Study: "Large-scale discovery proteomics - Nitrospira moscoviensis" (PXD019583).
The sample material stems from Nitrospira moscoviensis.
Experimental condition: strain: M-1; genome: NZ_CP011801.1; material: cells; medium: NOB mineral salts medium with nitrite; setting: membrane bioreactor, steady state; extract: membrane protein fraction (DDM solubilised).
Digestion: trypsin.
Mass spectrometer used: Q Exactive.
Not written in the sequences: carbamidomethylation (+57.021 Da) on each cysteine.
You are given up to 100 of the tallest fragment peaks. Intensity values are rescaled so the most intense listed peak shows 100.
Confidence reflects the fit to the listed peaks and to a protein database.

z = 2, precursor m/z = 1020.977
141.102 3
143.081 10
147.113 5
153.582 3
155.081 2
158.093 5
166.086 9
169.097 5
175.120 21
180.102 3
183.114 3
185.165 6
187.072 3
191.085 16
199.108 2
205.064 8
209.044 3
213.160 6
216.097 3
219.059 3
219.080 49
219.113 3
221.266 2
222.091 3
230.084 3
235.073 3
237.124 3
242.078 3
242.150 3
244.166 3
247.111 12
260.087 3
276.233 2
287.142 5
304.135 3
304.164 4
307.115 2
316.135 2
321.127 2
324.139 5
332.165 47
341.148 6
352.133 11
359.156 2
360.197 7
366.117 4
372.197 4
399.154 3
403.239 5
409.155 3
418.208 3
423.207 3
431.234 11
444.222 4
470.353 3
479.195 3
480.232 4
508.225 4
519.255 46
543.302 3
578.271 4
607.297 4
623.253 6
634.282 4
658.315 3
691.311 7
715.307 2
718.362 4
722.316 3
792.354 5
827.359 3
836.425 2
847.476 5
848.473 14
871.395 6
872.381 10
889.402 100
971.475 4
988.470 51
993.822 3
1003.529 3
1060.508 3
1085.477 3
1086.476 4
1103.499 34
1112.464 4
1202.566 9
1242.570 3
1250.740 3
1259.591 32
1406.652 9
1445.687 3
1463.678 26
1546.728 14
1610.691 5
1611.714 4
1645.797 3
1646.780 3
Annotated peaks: 175.12: y1, 304.16: y2, 418.21: y3, 519.26: y4, 634.28: y5, 691.31: y6, 792.35: y7, 889.40: y8, 988.47: y9, 1103.50: y10, 1202.57: y11, 1259.59: y12, 1406.65: y13, 1463.68: y14, 219.08: b2, 332.17: b3, 431.23: b4, 578.27: b5, 158.09: y1-NH3, 871.40: y8-H2O, 872.38: y8-NH3, 1085.48: y10-H2O, 1086.48: y10-NH3, 1242.57: y12-NH3, 1445.69: y14-H2O, 1546.73: y15-CH4SO, 1645.80: y16-CH4SO, 718.36: b7-CH4SO, 191.09: a2, 403.24: a4, 185.17: internal LV-CO, 199.11: internal PT, 205.06: internal M(ox)G, 213.16: internal LV, 216.10: internal TN, 247.11: internal VM(ox), 304.14: internal VM(ox)G, 352.13: internal M(ox)GF, 360.20: internal LVM(ox), 409.16: internal M(ox)GFG
Putative peptide: SMLVM(ox)GFGVDVPTGDTNER
Match probability: 99%
Could also be: none found
Mods: oxidation on M5 | Formula: C85H137N23O31S2 | Intensity explained: 74% | Cleavages seen: 17 of 18 | Observed mass: 2039.939 Da | Order taken from the database: S1-M2